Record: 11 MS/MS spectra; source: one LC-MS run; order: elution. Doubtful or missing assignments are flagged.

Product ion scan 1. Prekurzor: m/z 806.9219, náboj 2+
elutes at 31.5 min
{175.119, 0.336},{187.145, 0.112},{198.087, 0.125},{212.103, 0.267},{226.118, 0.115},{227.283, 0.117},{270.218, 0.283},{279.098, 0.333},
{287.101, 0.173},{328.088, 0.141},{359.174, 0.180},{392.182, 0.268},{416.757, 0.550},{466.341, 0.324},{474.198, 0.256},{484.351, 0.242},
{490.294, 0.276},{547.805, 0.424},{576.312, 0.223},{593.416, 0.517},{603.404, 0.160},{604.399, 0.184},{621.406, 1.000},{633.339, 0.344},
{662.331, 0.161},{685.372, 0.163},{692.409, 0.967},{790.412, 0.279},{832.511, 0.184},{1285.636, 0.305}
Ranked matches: unidentified

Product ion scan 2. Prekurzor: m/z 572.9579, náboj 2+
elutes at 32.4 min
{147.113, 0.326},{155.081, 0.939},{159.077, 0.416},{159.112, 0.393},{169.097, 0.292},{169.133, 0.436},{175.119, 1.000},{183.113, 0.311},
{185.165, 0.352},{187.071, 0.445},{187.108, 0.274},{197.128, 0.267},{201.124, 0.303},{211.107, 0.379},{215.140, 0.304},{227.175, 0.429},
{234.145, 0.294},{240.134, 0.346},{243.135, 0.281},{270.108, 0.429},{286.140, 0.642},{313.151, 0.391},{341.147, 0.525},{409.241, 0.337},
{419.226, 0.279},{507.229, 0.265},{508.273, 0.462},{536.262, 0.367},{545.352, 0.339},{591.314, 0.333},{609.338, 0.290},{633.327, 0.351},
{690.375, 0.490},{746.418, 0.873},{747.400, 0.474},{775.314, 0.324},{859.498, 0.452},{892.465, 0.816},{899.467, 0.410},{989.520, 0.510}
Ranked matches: no reliable match

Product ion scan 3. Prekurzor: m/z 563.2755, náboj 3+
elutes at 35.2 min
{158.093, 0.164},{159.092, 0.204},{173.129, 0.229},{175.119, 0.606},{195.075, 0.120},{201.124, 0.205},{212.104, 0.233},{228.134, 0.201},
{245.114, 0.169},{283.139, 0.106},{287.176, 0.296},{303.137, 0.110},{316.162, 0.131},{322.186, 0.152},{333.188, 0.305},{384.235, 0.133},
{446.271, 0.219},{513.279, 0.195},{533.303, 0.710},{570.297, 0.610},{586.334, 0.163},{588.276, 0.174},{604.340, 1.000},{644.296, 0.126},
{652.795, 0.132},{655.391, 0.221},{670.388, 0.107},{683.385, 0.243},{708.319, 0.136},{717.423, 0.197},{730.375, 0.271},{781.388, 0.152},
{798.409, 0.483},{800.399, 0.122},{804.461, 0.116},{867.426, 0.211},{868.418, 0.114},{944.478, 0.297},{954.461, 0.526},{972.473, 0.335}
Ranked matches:
1. GVVQEWEGDDLRER: 0.55
2. none of these: 0.45
Annotation:
{158.093, 0.164} y1-NH3,{159.092, 0.204} imm. W,{173.129, 0.229} ?,{175.119, 0.606} y1,{195.075, 0.120} ?,{201.124, 0.205} ?,{212.104, 0.233} ?,{228.134, 0.201} ?,
{245.114, 0.169} ?,{283.139, 0.106} ?,{287.176, 0.296} y4++,{303.137, 0.110} ?,{316.162, 0.131} ?,{322.186, 0.152} ?,{333.188, 0.305} ?,{384.235, 0.133} ?,
{446.271, 0.219} ?,{513.279, 0.195} ?,{533.303, 0.710} ?,{570.297, 0.610} ?,{586.334, 0.163} ?,{588.276, 0.174} y9++,{604.340, 1.000} ?,{644.296, 0.126} y10-NH3++,
{652.795, 0.132} y10++,{655.391, 0.221} ?,{670.388, 0.107} ?,{683.385, 0.243} ?,{708.319, 0.136} y11-NH3++,{717.423, 0.197} ?,{730.375, 0.271} ?,{781.388, 0.152} ?,
{798.409, 0.483} ?,{800.399, 0.122} ?,{804.461, 0.116} ?,{867.426, 0.211} ?,{868.418, 0.114} ?,{944.478, 0.297} ?,{954.461, 0.526} ?,{972.473, 0.335} ?
Looks chimeric with: RVQEGIDSSLASLGTR (3+), giving 333.188 = y3 | 384.235 = b3 | 446.271 = y4 | 513.279 = b4 | 533.303 = y5 | 570.297 = b5 | 604.340 = y6 | 683.385 = b6 | 717.423 = y7 | 798.409 = b7 | 804.461 = y8 | 972.473 = b9

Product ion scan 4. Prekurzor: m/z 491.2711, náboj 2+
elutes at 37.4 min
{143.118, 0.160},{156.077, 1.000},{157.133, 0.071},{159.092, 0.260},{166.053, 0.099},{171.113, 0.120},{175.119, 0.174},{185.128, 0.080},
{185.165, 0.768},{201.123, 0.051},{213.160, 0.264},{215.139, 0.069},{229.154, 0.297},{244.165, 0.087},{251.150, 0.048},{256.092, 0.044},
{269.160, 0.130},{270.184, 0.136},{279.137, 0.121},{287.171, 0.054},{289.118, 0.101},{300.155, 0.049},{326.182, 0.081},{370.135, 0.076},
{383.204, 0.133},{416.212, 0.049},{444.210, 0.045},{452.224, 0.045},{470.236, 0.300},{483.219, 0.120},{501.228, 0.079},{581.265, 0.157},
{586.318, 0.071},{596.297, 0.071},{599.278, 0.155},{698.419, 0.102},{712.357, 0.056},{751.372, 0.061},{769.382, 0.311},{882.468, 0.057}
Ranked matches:
1. VVALDEAHK: 0.55
2. none of these: 0.45
Annotation:
{143.118, 0.160} ?,{156.077, 1.000} ?,{157.133, 0.071} ?,{159.092, 0.260} ?,{166.053, 0.099} ?,{171.113, 0.120} ?,{175.119, 0.174} ?,{185.128, 0.080} ?,
{185.165, 0.768} ?,{201.123, 0.051} ?,{213.160, 0.264} ?,{215.139, 0.069} ?,{229.154, 0.297} ?,{244.165, 0.087} ?,{251.150, 0.048} ?,{256.092, 0.044} ?,
{269.160, 0.130} ?,{270.184, 0.136} b3,{279.137, 0.121} ?,{287.171, 0.054} ?,{289.118, 0.101} ?,{300.155, 0.049} ?,{326.182, 0.081} ?,{370.135, 0.076} ?,
{383.204, 0.133} y7-H2O++,{416.212, 0.049} ?,{444.210, 0.045} ?,{452.224, 0.045} ?,{470.236, 0.300} ?,{483.219, 0.120} ?,{501.228, 0.079} ?,{581.265, 0.157} y5-H2O,
{586.318, 0.071} ?,{596.297, 0.071} ?,{599.278, 0.155} y5,{698.419, 0.102} ?,{712.357, 0.056} y6,{751.372, 0.061} ?,{769.382, 0.311} ?,{882.468, 0.057} y8

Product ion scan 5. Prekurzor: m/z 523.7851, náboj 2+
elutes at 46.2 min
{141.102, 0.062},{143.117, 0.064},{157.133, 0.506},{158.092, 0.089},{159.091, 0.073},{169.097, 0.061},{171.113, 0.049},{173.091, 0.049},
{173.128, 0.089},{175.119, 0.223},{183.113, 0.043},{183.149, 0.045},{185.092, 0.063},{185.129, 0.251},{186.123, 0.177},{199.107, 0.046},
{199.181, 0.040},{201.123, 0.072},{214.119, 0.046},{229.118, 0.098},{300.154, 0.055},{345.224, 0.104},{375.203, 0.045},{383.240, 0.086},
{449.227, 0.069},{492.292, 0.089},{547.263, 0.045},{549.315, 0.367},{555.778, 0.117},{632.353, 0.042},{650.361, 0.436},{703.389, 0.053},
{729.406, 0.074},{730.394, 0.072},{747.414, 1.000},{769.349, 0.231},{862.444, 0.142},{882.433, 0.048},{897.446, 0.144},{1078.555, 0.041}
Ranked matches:
1. ALDPPSPPPR: 0.85
2. none of these: 0.15
Chemical formula: C47H75N13O14; Explained intensity: 58%
Annotation:
{141.102, 0.062} ?,{143.117, 0.064} ?,{157.133, 0.506} a2,{158.092, 0.089} y1-NH3,{159.091, 0.073} ?,{169.097, 0.061} ?,{171.113, 0.049} ?,{173.091, 0.049} ?,
{173.128, 0.089} ?,{175.119, 0.223} y1,{183.113, 0.043} ?,{183.149, 0.045} ?,{185.092, 0.063} int(PS),{185.129, 0.251} b2,{186.123, 0.177} ?,{199.107, 0.046} ?,
{199.181, 0.040} ?,{201.123, 0.072} int(LD-CO),{214.119, 0.046} ?,{229.118, 0.098} int(LD),{300.154, 0.055} b3,{345.224, 0.104} ?,{375.203, 0.045} ?,{383.240, 0.086} ?,
{449.227, 0.069} ?,{492.292, 0.089} ?,{547.263, 0.045} ?,{549.315, 0.367} ?,{555.778, 0.117} ?,{632.353, 0.042} y6-H2O,{650.361, 0.436} y6,{703.389, 0.053} ?,
{729.406, 0.074} y7-H2O,{730.394, 0.072} y7-NH3,{747.414, 1.000} y7,{769.349, 0.231} ?,{862.444, 0.142} y8,{882.433, 0.048} ?,{897.446, 0.144} ?,{1078.555, 0.041} ?

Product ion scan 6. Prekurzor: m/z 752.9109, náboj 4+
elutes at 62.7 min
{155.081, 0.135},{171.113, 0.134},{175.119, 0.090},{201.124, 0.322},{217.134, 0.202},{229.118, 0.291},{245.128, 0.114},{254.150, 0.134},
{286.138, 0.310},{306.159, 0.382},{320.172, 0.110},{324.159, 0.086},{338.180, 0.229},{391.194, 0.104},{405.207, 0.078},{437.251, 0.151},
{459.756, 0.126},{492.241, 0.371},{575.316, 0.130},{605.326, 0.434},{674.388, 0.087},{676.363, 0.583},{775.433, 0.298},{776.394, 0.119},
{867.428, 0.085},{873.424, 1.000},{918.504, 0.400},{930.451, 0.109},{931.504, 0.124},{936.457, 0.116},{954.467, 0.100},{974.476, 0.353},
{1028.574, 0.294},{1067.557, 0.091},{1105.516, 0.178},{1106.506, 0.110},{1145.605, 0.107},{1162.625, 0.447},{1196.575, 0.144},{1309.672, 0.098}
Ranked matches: none found

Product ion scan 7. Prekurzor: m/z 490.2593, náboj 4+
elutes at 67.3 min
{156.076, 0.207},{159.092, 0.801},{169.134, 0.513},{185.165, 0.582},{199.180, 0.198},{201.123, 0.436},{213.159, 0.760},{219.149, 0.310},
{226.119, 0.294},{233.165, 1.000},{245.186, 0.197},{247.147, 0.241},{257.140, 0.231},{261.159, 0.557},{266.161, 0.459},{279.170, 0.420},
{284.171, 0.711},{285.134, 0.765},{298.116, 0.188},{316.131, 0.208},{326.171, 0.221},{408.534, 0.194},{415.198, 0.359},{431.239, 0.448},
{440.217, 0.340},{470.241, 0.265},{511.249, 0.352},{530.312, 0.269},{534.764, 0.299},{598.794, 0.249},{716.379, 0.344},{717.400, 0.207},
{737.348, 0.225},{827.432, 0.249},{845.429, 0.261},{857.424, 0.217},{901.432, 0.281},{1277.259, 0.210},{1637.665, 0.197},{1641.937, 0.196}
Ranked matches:
1. IFDKPVENAVEWVFHK: 0.90
Chemical formula: C94H136N22O24; Explained intensity: 40%
Annotation:
{156.076, 0.207} ?,{159.092, 0.801} imm. W,{169.134, 0.513} ?,{185.165, 0.582} ?,{199.180, 0.198} ?,{201.123, 0.436} ?,{213.159, 0.760} ?,{219.149, 0.310} ?,
{226.119, 0.294} ?,{233.165, 1.000} a2,{245.186, 0.197} ?,{247.147, 0.241} ?,{257.140, 0.231} ?,{261.159, 0.557} b2,{266.161, 0.459} y2-H2O,{279.170, 0.420} ?,
{284.171, 0.711} y2,{285.134, 0.765} ?,{298.116, 0.188} ?,{316.131, 0.208} ?,{326.171, 0.221} int(PVE),{408.534, 0.194} ?,{415.198, 0.359} int(VEW),{431.239, 0.448} y3,
{440.217, 0.340} ?,{470.241, 0.265} ?,{511.249, 0.352} int(PVENA),{530.312, 0.269} y4,{534.764, 0.299} ?,{598.794, 0.249} ?,{716.379, 0.344} y5,{717.400, 0.207} ?,
{737.348, 0.225} ?,{827.432, 0.249} ?,{845.429, 0.261} y6,{857.424, 0.217} ?,{901.432, 0.281} ?,{1277.259, 0.210} ?,{1637.665, 0.197} ?,{1641.937, 0.196} ?

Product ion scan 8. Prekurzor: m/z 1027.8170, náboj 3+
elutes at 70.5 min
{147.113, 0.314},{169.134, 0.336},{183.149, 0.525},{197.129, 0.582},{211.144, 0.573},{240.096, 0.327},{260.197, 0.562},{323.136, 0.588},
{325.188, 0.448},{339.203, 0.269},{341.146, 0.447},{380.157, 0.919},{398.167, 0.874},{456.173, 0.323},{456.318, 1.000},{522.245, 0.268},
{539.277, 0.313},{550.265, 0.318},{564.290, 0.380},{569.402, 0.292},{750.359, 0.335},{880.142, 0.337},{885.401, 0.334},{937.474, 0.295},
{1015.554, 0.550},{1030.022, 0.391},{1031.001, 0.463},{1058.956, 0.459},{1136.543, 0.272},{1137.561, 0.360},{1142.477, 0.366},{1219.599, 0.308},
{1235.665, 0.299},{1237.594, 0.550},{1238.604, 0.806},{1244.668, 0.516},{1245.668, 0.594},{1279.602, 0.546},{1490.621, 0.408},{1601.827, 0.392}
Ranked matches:
1. [-17.0265]-QQTGLGPQDDPYDREHSFLDDDLPVIK: 0.90
Chemical formula: C135H201N35O48; Explained intensity: 35%
Annotation:
{147.113, 0.314} y1,{169.134, 0.336} ?,{183.149, 0.525} ?,{197.129, 0.582} ?,{211.144, 0.573} ?,{240.096, 0.327} b2,{260.197, 0.562} y2,{323.136, 0.588} b3-H2O,
{325.188, 0.448} int(GLGP),{339.203, 0.269} ?,{341.146, 0.447} b3,{380.157, 0.919} b4-H2O,{398.167, 0.874} b4,{456.173, 0.323} int(PQDD),{456.318, 1.000} y4,{522.245, 0.268} ?,
{539.277, 0.313} ?,{550.265, 0.318} b6-H2O,{564.290, 0.380} ?,{569.402, 0.292} y5,{750.359, 0.335} ?,{880.142, 0.337} ?,{885.401, 0.334} ?,{937.474, 0.295} ?,
{1015.554, 0.550} ?,{1030.022, 0.391} ?,{1031.001, 0.463} ?,{1058.956, 0.459} ?,{1136.543, 0.272} ?,{1137.561, 0.360} ?,{1142.477, 0.366} ?,{1219.599, 0.308} ?,
{1235.665, 0.299} ?,{1237.594, 0.550} ?,{1238.604, 0.806} ?,{1244.668, 0.516} ?,{1245.668, 0.594} ?,{1279.602, 0.546} ?,{1490.621, 0.408} ?,{1601.827, 0.392} ?

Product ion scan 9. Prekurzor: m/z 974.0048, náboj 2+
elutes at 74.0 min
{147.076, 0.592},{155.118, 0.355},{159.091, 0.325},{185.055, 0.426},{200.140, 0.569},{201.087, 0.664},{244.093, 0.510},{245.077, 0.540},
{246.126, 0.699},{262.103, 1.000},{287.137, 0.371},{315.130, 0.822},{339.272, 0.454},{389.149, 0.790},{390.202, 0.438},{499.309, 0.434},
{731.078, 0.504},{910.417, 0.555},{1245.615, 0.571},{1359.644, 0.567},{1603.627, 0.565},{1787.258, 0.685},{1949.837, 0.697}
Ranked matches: none found

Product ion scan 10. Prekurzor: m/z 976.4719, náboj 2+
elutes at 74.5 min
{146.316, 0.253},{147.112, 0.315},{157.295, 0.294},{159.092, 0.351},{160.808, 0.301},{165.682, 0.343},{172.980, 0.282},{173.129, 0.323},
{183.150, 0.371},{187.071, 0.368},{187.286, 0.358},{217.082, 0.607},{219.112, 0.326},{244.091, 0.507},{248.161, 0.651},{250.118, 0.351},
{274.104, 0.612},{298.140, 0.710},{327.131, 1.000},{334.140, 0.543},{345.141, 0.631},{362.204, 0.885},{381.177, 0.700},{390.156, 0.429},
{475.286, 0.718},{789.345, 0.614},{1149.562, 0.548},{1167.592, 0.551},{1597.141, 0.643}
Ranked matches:
1. AGDTVDNLNMDAFLLNTK: 0.90
Chemical formula: C83H134N22O30S; Explained intensity: 44%
Annotation:
{146.316, 0.253} ?,{147.112, 0.315} y1,{157.295, 0.294} ?,{159.092, 0.351} ?,{160.808, 0.301} ?,{165.682, 0.343} ?,{172.980, 0.282} ?,{173.129, 0.323} ?,
{183.150, 0.371} ?,{187.071, 0.368} ?,{187.286, 0.358} ?,{217.082, 0.607} ?,{219.112, 0.326} ?,{244.091, 0.507} b3,{248.161, 0.651} y2,{250.118, 0.351} ?,
{274.104, 0.612} int(GDT),{298.140, 0.710} ?,{327.131, 1.000} b4-H2O,{334.140, 0.543} int(DAF),{345.141, 0.631} b4,{362.204, 0.885} y3,{381.177, 0.700} ?,{390.156, 0.429} ?,
{475.286, 0.718} y4,{789.345, 0.614} ?,{1149.562, 0.548} y10-NH3,{1167.592, 0.551} ?,{1597.141, 0.643} ?

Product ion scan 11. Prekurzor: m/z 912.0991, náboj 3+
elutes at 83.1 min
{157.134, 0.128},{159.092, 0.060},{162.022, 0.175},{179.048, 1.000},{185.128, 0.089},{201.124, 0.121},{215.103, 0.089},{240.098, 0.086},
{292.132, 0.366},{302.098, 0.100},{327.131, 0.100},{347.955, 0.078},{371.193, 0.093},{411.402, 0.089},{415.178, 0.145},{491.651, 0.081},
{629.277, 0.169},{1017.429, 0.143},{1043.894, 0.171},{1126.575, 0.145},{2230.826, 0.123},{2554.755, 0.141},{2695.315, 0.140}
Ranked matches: no confident match

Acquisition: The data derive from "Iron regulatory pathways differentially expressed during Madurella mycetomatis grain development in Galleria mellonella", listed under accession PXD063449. Organism of origin: Madurella mycetomatis. Sample conditions: strain: MM55; material: mycelia; treatment: iron limitation; time: 7 days; medium: iron-deplete yeast nitrogen base with glucose and glutamine, pH 6.5; extract: SDS lysate, FASP tryptic digest. Proteolysis: trypsin. Setup: Q Exactive, HCD.